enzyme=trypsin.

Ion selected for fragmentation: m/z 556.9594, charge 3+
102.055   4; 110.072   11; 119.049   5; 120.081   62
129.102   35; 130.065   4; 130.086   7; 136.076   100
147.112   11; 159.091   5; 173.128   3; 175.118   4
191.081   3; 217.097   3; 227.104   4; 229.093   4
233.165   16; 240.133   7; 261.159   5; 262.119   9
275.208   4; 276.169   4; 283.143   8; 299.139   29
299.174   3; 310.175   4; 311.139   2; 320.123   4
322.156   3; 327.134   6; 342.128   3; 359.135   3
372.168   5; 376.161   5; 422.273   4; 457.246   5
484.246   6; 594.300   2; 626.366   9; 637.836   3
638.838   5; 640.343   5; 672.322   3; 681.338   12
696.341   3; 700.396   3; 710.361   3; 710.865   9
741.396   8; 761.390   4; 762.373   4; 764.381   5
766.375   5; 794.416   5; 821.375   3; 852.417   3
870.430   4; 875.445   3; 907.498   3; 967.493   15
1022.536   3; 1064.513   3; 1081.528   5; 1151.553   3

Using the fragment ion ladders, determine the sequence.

The precursor at m/z 556.9594, charge 3+, has a neutral mass of 1667.856 Da.

Reading the y ions from the C-terminus, with water plus a proton (19.018) as the start:
y1 147.112: +128.094 = K
y2 310.175: +163.063 = Y
y3 457.246: +147.071 = F
y4 594.300: +137.054 = H
y5 681.338: +87.038 = S
y6 794.416: +113.078 = L/I
y7 907.498: +113.082 = L/I
y8 1022.536: +115.038 = D
Remaining mass between the last y ion and MH+: 646.33 = a stretch of undetermined residues

b ions read from the N-terminal end; the starting point is a proton (1.007):
b2 261.159: +260.152 = possibly F + L/I
b? 762.373: +501.214 = a stretch of undetermined residues
b? 875.445: +113.072 = L/I

Given the precursor mass, the b ion at 261.159 and the y ion at 1022.536 break bonds that are 386.18 apart: a stretch of undetermined residues

From these steps alone: <260.152><386.18>DLLSHFYK. Each L may be isoleucine.

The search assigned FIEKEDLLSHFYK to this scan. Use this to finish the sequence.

FI weighs 260.152, for the gap of 260.152.
EKE weighs 386.180, for the gap of 386.18.
The whole peptide comes to 1667.856 Da, against 1667.856 measured.

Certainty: 0.99
Assigned peaks: immonium E 102.055, immonium H 110.072, immonium F 120.081, y1-H2O 129.102, y1-NH3 130.086, immonium Y 136.076, y1 147.112, a2 233.165, b2 261.159, FY-CO internal 283.143, y2 310.175, FY internal 311.139, SHF internal 372.168, y3 457.246, y4 594.300, y10 2+ 640.343, y5 681.338, y11-NH3 2+ 696.341, y12 2+ 761.390, b6 762.373, y6 794.416, b7 875.445, y7 907.498, y8 1022.536, y9 1151.553